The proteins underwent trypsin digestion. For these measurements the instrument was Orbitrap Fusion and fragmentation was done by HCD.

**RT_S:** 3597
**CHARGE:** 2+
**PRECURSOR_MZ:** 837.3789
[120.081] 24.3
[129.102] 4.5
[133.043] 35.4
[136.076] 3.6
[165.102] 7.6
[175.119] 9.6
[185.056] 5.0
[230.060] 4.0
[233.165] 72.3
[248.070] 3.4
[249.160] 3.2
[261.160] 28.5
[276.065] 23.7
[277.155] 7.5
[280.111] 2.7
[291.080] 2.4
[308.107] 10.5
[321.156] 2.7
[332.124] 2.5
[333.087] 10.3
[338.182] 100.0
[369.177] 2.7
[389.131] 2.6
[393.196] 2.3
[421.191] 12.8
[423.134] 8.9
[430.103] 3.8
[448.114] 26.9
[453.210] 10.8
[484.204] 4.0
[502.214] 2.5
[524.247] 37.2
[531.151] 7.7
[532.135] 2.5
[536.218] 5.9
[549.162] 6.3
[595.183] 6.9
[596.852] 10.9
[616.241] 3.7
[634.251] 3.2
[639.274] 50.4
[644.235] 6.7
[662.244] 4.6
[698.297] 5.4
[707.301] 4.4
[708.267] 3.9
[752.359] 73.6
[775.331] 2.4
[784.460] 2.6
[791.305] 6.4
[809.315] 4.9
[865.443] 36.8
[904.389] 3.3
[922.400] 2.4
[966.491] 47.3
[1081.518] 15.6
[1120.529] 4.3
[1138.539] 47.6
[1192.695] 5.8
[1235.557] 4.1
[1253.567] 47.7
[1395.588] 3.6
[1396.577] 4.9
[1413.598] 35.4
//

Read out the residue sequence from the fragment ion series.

With m/z 837.3789 and charge 2+, the precursor has a neutral mass of 1672.743 Da.

Start at 19.018 (water plus a proton) and follow the y series from the C-terminus:
y1 175.119: +156.101 = R
y2 338.182: +163.063 = Y
y3 453.210: +115.028 = D
y4 524.247: +71.037 = A
y5 639.274: +115.027 = D
y6 752.359: +113.085 = L/I
y7 865.443: +113.084 = L/I
y8 966.491: +101.048 = T
y9 1081.518: +115.027 = D
y10 1138.539: +57.021 = G
y11 1253.567: +115.028 = D
y12 1413.598: +160.031 = C(+57.02)
MH+ exceeds the last y ion by 260.15, corresponding to maybe F + L/I; order not shown

b ladder from the N-terminus, baseline proton = 1.007:
b2 261.160: +260.153 = maybe F + L/I; order not shown
b3 421.191: +160.031 = C(+57.02)
b4 536.218: +115.027 = D
b6 708.267: +172.049 = maybe D + G; order not shown
b7 809.315: +101.048 = T
b8 922.400: +113.085 = L/I

Result: (260.153 Da)C(cam)DGDTLLDADYR, incomplete where a mass is shown. Each L may be isoleucine.

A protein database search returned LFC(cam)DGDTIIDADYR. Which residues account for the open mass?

LF weighs 260.152, for the gap of 260.153.
Peptide mass: 1672.740 Da (calculated).

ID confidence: 99%
Annotation:
120.081 → immonium F
133.043 → immonium C(cam)
136.076 → immonium Y
175.119 → y1
233.165 → a2
248.070 → int(C(cam)D-CO)
261.160 → b2
276.065 → int(C(cam)D)
280.111 → int(FC(cam)-CO)
308.107 → int(FC(cam))
321.156 → y2-NH3
333.087 → int(C(cam)DG)
338.182 → y2
389.131 → int(DGDT)
393.196 → a3
421.191 → b3
423.134 → int(FC(cam)D)
448.114 → int(C(cam)DGD)
453.210 → y3
524.247 → y4
536.218 → b4
639.274 → y5
698.297 → y12-H2O^2
707.301 → y12^2
708.267 → b6
752.359 → y6
791.305 → b7-H2O
809.315 → b7
865.443 → y7
904.389 → b8-H2O
922.400 → b8
966.491 → y8
1081.518 → y9
1120.529 → y10-H2O
1138.539 → y10
1235.557 → y11-H2O
1253.567 → y11
1395.588 → y12-H2O
1396.577 → y12-NH3
1413.598 → y12